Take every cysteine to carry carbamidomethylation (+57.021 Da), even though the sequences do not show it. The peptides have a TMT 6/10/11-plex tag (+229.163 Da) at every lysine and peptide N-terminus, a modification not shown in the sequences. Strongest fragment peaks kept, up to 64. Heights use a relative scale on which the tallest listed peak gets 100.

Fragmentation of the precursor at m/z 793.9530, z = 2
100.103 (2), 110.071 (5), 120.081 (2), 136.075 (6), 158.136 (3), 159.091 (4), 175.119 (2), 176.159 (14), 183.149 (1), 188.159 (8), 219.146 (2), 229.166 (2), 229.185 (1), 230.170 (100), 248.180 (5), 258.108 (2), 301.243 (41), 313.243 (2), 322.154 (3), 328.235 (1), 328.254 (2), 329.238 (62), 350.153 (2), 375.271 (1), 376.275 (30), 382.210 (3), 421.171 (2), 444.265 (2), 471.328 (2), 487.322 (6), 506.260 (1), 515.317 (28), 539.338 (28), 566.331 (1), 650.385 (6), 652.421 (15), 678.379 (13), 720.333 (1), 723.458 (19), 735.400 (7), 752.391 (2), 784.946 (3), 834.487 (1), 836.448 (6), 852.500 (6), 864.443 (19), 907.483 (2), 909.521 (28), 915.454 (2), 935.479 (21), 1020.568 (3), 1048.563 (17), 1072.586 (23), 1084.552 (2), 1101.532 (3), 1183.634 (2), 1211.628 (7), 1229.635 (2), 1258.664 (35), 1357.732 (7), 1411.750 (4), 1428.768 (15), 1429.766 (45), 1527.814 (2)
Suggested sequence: VWYGEALYK
Chance of being right: 0.99
PTMs: only the fixed ones | Formula: C72[13C]8H117N13[15N]2O18 | Error: +0.3 ppm | Explained intensity: 78% | Cleavages seen: 8 of 8 | Species: Nematostella vectensis | Neutral mass: 1585.891 Da
Interpreted peaks: {"immonium Y": 136.075, "immonium W": 159.091, "intact tag": 230.170, "internal GEA": 258.108, "a1": 301.243, "b1": 329.238, "y1": 376.275, "internal YGEA": 421.171, "a2": 487.322, "b2": 515.317, "y2": 539.338, "a3": 650.385, "y3": 652.421, "b3": 678.379, "y4": 723.458, "b4": 735.400, "p-H2O^2": 784.946, "y5-H2O": 834.487, "a5": 836.448, "y5": 852.500, "b5": 864.443, "a6": 907.483, "y6": 909.521, "b6": 935.479, "a7": 1020.568, "b7": 1048.563, "y7": 1072.586, "a8": 1183.634, "b8": 1211.628, "y8": 1258.664}

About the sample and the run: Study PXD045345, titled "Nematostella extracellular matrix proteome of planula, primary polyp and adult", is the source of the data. Biological source: Nematostella vectensis. The sample: material: decellularized mesoglea (extracellular matrix). Digestion was done with trypsin. MS used: Q Exactive.